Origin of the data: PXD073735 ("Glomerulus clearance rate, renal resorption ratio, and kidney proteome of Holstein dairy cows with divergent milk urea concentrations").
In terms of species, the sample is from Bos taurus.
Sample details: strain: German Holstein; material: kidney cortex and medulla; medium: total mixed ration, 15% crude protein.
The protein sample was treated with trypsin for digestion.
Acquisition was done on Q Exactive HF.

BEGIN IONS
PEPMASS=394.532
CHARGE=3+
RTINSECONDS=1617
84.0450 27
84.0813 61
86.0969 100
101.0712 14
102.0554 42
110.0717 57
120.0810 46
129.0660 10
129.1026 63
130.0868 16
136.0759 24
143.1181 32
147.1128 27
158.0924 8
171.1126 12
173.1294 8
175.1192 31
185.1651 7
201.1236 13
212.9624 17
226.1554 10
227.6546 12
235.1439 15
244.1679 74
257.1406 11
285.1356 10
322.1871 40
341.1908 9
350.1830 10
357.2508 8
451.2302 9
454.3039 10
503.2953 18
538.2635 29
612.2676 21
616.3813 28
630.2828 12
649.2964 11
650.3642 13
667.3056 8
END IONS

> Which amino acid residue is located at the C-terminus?
Arginine, R.

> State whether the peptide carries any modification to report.
No, nothing to report.

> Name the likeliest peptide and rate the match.
GKESLESEFR
Confidence in the match: high

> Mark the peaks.
175.1192 [y1], 322.1871 [y2], 451.2302 [y3], 538.2635 [y4], 667.3056 [y5], 158.0924 [y1-NH3], 649.2964 [y5-H2O], 84.0450 [imm E-H2O], 84.0813 [imm K-NH3], 86.0969 [imm L/I], 102.0554 [imm E], 120.0810 [imm F]

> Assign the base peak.
The ion observed at m/z 86.0969 is imm L/I. It represents the immonium ion of leucine or isoleucine.

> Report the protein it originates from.
Exocyst complex component 7 (EXOC7, A0A3Q1MNT5), residues 211 to 220.

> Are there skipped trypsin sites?
1 (after K2).